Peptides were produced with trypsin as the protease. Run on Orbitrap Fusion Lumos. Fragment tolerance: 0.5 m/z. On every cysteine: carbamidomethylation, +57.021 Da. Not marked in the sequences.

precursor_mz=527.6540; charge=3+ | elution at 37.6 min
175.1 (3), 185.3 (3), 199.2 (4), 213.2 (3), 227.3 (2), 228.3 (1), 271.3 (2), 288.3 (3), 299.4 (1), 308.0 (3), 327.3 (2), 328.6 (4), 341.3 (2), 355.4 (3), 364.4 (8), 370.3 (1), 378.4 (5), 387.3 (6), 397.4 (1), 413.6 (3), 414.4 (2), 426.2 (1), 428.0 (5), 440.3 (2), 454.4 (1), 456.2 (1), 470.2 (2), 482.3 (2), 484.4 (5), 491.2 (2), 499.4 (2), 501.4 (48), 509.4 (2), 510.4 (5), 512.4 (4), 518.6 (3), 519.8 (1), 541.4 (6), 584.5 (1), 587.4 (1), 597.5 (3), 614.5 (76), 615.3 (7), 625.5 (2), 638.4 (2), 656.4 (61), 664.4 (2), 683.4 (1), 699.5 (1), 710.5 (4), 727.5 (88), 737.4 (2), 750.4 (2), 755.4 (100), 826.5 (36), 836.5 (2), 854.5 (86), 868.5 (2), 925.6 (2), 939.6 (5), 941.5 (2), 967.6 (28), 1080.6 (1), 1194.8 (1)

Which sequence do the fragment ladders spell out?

The precursor appears at m/z 527.6540 with charge 3+; its neutral mass is 1579.940 Da.

Take water plus a proton (19.018) as the start and read the y series from the C-terminus:
y1 175.1: +156.1 = R
y2 288.3: +113.2 = L/I
y3 387.3: +99.0 = V
y4 501.4: +114.1 = N
y5 614.5: +113.1 = L/I
y6 727.5: +113.0 = L/I
y7 826.5: +99.0 = V
y8 925.6: +99.1 = V
From the final y ion to the whole peptide (MH+): 655.3 = a stretch of undetermined residues

Take a proton (1.007) as the start and read the b series from the N-terminus:
b ion 541.4: +540.4 = a stretch of undetermined residues
b ion 656.4: +115.0 = D
b ion 755.4: +99.0 = V
b ion 854.5: +99.1 = V
b ion 967.6: +113.1 = L/I
b ion 1080.6: +113.0 = L/I
b ion 1194.8: +114.2 = N
From the last b ion to the whole peptide (MH+, less water): 368.1 = a stretch of undetermined residues

Putting the steps together: [gap 540.4]DVVLLNVLR. This is not a full sequence. L = Leu or Ile.

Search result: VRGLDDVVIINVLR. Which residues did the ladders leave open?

Gap 540.4 -> VRGLD (540.302)
The peptide's calculated mass is 1579.941 Da.

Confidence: confident
Peak identities:
* 175.1 = y1
* 288.3 = y2
* 387.3 = y3
* 501.4 = y4
* 614.5 = y5
* 727.5 = y6
* 364.4 = y6^2+
* 826.5 = y7
* 925.6 = y8
* 541.4 = b5
* 656.4 = b6
* 328.6 = b6^2+
* 755.4 = b7
* 378.4 = b7^2+
* 854.5 = b8
* 428.0 = b8^2+
* 967.6 = b9
* 1080.6 = b10
* 1194.8 = b11
* 597.5 = y5-NH3
* 710.5 = y6-NH3
* 615.3 = y5 iso1